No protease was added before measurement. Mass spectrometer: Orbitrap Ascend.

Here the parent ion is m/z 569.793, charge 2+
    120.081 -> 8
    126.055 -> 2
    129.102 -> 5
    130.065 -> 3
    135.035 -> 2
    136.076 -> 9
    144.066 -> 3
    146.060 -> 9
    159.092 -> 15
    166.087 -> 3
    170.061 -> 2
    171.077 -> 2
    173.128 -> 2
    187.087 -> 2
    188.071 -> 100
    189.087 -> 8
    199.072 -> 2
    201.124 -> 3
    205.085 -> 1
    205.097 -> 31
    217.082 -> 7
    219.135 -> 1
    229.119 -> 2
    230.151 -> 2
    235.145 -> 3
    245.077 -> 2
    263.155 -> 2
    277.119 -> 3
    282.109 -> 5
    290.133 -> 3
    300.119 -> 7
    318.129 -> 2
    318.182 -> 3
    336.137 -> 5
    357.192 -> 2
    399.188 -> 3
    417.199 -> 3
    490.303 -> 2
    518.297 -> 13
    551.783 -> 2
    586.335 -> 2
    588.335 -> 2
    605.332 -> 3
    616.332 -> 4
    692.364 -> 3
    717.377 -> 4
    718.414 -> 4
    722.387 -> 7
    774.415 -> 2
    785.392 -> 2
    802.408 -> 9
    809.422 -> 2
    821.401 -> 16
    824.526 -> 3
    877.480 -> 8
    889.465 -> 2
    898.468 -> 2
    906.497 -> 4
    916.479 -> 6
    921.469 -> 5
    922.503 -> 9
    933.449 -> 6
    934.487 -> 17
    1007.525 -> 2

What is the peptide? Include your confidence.
DTTVKFEIW [99%]

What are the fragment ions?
{"205.10": "y1", "934.49": "b8", "821.40": "b7", "159.09": "W immonium", "518.30": "internal KFEI", "922.50": "y7", "189.09": "a2", "120.08": "F immonium", "722.39": "y5", "217.08": "b2", "300.12": "b3-H2O", "916.48": "b8-H2O", "906.50": "a8", "399.19": "b4-H2O", "692.36": "b6", "290.13": "a3", "318.18": "y2", "417.20": "b4", "199.07": "b2-H2O", "187.09": "y1-H2O", "318.13": "b3"}

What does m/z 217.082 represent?
m/z 217.082: b2, the first 2 residues (DT), charge 1+.